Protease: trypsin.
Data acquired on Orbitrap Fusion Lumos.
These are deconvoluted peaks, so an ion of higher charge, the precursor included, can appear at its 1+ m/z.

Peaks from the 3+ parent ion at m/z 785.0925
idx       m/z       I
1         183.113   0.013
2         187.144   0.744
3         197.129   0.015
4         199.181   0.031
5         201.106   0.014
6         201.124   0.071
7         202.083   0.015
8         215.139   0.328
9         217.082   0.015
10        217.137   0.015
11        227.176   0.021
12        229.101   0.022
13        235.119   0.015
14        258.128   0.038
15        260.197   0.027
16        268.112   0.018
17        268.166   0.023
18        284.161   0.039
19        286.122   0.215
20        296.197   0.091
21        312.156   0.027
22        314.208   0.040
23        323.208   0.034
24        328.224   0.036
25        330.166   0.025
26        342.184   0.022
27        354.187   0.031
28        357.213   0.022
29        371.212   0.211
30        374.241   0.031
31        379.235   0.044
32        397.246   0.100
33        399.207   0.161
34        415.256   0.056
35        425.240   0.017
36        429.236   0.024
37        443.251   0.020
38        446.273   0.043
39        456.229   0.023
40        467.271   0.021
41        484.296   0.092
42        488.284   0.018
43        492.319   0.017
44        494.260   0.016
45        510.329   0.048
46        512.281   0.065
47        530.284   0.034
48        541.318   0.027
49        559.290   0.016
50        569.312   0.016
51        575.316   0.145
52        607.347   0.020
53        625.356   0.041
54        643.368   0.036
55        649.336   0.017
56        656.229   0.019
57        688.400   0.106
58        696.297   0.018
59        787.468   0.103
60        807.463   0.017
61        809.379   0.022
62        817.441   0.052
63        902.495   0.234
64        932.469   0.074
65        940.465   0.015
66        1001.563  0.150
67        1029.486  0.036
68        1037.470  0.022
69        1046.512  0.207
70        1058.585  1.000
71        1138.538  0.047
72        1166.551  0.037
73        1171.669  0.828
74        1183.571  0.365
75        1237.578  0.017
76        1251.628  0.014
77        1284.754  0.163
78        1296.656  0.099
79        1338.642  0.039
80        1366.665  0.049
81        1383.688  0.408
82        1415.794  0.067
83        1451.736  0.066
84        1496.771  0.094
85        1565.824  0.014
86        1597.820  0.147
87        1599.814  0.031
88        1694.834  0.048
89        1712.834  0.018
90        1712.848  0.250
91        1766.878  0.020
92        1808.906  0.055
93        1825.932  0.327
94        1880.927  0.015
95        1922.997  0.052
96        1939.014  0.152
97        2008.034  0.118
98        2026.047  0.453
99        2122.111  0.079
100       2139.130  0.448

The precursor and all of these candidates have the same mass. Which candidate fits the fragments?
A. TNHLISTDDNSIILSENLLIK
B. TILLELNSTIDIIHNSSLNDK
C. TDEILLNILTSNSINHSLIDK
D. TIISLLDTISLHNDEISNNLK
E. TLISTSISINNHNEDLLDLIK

Candidate D, TIISLLDTISLHNDEISNNLK.

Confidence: firm, 99%
Labelled peaks:
260.20	y2 +LK
374.24	y3 +N
488.28	y4 +N
575.32	y5 +S
688.40	y6 +I
817.44	y7 +E
932.47	y8 +D
1046.51	y9 +N
1183.57	y10 +H
1296.66	y11 +L
1383.69	y12 +S
1496.77	y13 +I
1597.82	y14 +T
1712.85	y15 +D
1825.93	y16 +L
1939.01	y17 +L
2026.05	y18 +S
2139.13	y19 +I
215.14	b2 +TI
328.22	b3 +I
415.26	b4 +S
357.21	y3-NH3
1029.49	y9-NH3
1166.55	y10-NH3
1366.67	y12-NH3
1694.83	y15-H2O
1808.91	y16-NH3
2008.03	y18-H2O
2122.11	y19-NH3
197.13	b2-H2O
397.25	b4-H2O
510.33	b5-H2O
187.14	a2
183.11	IS-H2O internal
199.18	II-CO internal
201.12	IS internal
202.08	SN internal
217.08	DT internal
227.18	II internal
296.20	IIS-H2O internal
312.16	LDT-H2O internal
314.21	IIS internal
330.17	LDT internal
429.24	SLLD internal
443.25	LLDT internal